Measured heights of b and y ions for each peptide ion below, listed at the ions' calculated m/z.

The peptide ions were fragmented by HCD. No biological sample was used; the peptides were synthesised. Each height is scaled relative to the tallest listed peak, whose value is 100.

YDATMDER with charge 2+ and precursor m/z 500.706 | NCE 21
722.314 : 100 y6
279.098 : 79 b2
651.277 : 43 y5
837.341 : 38 y7
550.229 : 33 y4
350.135 : 20 b3
304.162 : 18 y2
419.188 : 11 y3
451.182 : 8 b4
361.661 : 4 y6^2
697.250 : 3 b6
175.119 : 2 y1
582.223 : 2 b5
326.142 : 1 y5^2

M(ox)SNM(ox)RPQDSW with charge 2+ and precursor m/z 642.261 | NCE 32
205.097 : 100 y1
292.129 : 69 y2
235.075 : 44 b2
1049.447 : 41 y8
788.369 : 38 y6
992.392 : 37 b8
632.267 : 36 y5
652.254 : 29 b5
935.404 : 28 y7
1136.479 : 28 y9
1079.424 : 24 b9
496.700 : 23 b8^2
540.216 : 21 b9^2
877.365 : 18 b7
349.118 : 13 b3
439.186 : 6 b7^2
496.153 : 5 b4
407.156 : 5 y3
326.631 : 4 b5^2
568.743 : 3 y9^2
535.215 : 2 y4
525.227 : 1 y8^2

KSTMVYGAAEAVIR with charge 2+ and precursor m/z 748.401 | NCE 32
949.510 : 100 y9
786.447 : 55 y8
1048.579 : 34 y10
1367.699 : 22 y13
1179.619 : 18 y11
1280.667 : 17 y12
175.119 : 13 y1
547.291 : 12 b5
658.388 : 11 y6
458.309 : 10 y4
729.425 : 8 y7
216.134 : 6 b2
710.354 : 5 b6
448.222 : 4 b4
587.351 : 4 y5
317.182 : 4 b3
838.413 : 2 b8
288.203 : 1 y2
387.271 : 1 y3
1038.492 : 1 b10

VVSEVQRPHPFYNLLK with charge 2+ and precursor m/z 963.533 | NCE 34
777.397 : 100 b13^2
1032.558 : 67 b9
894.508 : 27 y7
833.939 : 26 b14^2
798.447 : 23 b7
199.144 : 23 b2
147.113 : 22 y1
720.375 : 22 b12^2
638.844 : 19 b11^2
890.481 : 15 b15^2

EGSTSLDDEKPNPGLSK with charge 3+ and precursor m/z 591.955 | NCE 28
700.357 : 100 y13^2
600.299 : 91 y11^2
656.841 : 86 y12^2
712.399 : 29 y7
542.785 : 20 y10^2
750.881 : 19 y14^2
794.397 : 15 y15^2
485.272 : 12 y9^2
822.907 : 12 y16^2
501.303 : 9 y5
234.145 : 8 y2
356.703 : 7 y7^2
187.071 : 5 b2
420.751 : 5 y8^2
147.113 : 5 y1
274.103 : 3 b3
840.494 : 3 y8
615.346 : 2 y6
969.536 : 2 y9
1199.590 : 1 y11
637.281 : 1 b12^2
347.229 : 1 y3
251.155 : 1 y5^2